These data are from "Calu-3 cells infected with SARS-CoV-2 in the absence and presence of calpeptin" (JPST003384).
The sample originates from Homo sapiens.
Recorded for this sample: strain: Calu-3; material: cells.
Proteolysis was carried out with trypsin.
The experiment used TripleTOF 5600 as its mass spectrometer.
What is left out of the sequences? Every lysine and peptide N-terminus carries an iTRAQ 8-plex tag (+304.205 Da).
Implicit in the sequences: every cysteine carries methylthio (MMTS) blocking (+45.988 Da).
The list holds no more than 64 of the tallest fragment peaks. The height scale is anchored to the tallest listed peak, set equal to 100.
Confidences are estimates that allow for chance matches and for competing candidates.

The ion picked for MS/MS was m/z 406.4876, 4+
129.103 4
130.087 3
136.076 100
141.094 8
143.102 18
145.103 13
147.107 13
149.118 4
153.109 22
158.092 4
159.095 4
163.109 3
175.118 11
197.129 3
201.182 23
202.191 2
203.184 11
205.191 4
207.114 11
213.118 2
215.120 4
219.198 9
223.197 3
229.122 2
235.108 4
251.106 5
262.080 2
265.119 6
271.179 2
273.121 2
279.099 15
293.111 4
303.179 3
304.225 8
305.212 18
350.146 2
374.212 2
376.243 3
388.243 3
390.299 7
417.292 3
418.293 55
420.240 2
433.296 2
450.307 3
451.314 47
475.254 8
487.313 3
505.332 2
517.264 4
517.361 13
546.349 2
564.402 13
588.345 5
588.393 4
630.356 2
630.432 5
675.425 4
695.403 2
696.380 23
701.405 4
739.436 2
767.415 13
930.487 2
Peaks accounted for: {"Imm-Y": 136.076, "internal AY": 235.108, "internal YE": 293.111, "whole tag": 305.212, "a(1)": 390.299, "b(1)": 418.293, "y(4)-NH3 2+": 420.240, "y(1)": 451.314, "y(2)": 564.402, "y(3)-H2O": 675.425, "b(3)": 696.380, "b(4)": 767.415, "b(5)": 930.487}
Interpretation: LYDAYELK [99%]
Elemental formula: C62[13C]14H119N15[15N]2O21
Theoretical neutral mass: 1621.9177 Da
Mass error: +2.2 ppm
Explained intensity: 50%
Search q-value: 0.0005
Protein: Annexin A5 (ANXA5, P08758)
Measured neutral mass: 1621.921 Da
Order not fixed by the main ion series: Y2-D3